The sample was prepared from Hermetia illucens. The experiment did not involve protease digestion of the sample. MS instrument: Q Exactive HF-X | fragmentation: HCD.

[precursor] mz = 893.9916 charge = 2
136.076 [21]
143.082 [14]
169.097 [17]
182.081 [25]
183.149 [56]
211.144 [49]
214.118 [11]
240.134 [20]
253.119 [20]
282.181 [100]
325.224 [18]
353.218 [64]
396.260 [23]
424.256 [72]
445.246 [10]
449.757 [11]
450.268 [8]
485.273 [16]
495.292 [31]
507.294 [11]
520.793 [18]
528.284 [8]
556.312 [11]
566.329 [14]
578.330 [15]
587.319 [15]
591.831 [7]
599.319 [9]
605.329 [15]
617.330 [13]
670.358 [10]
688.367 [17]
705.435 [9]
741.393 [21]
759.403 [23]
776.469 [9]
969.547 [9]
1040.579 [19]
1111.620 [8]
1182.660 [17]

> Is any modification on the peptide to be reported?
No, nothing to report.

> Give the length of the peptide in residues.
Residue count: 19.

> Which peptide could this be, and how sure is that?
AYTAPLAAPLAAAPIAAAY
Estimated confidence: 95%
Close rivals: none close

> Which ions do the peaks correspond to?
182.08 y(1), 253.12 y(2), 605.33 y(6), 617.33 b(6), 688.37 b(7), 759.40 b(8), 969.55 b(10), 1040.58 b(11), 1111.62 b(12), 1182.66 b(13), 599.32 b(6)-H2O, 670.36 b(7)-H2O, 741.39 b(8)-H2O, 214.12 internal-AAA, 240.13 internal-AAP, 282.18 internal-APL, 353.22 internal-APLA, 424.26 internal-PLAAA, 450.27 internal-PLAAP, 136.08 imm(Y)

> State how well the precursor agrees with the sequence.
Against the calculated m/z of 893.9905, the error is +1.2 ppm.